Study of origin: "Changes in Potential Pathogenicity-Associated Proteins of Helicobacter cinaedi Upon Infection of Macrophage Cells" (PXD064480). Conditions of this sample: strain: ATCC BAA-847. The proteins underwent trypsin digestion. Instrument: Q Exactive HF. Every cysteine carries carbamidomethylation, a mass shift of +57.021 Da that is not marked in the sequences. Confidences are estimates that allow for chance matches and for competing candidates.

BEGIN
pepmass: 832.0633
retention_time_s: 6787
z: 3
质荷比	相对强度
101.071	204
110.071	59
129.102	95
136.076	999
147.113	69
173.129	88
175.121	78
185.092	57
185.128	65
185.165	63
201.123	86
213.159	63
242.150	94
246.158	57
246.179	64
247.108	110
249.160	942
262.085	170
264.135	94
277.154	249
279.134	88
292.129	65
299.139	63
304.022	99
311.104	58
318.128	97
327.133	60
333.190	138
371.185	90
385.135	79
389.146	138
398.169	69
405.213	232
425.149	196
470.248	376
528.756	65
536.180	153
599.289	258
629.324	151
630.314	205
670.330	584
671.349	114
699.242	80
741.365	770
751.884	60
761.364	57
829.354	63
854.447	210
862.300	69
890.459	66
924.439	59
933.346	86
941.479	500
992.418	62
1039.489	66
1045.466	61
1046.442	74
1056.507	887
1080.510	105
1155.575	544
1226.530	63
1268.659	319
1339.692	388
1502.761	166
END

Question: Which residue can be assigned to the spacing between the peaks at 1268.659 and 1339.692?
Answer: Gap: 71.033 | Match: alanine (A) | Residue mass: 71.037

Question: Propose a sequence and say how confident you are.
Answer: YIQYNM[Oxidation]YYALVDSLAAEHSAR (secure, 99%)

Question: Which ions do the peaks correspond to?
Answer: {"101.071": "immonium Q", "110.071": "immonium H", "136.076": "immonium Y", "173.129": "int(SL-CO)", "175.121": "y1", "185.128": "int(AL)", "185.165": "int(LV-CO)", "201.123": "int(SL)", "213.159": "int(LV)", "242.150": "int(IQ)", "246.158": "y2", "249.160": "a2", "262.085": "int(NM[Oxidation])", "264.135": "int(QY-CO)", "277.154": "b2", "292.129": "int(QY)", "299.139": "int(YY-CO)", "311.104": "int(M[Oxidation]Y)", "327.133": "int(YY)", "333.190": "y3", "371.185": "y7^2", "398.169": "int(YYA)", "405.213": "b3", "425.149": "int(YNM[Oxidation])", "470.248": "y4", "528.756": "y10^2", "599.289": "y5", "670.330": "y6", "741.365": "y7", "751.884": "y14^2", "829.354": "b6", "854.447": "y8", "941.479": "y9", "992.418": "b7", "1039.489": "y10-NH3", "1056.507": "y10", "1155.575": "y11", "1226.530": "b9", "1268.659": "y12", "1339.692": "y13", "1502.761": "y14"}

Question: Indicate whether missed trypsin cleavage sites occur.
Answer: Missed cleavages: none.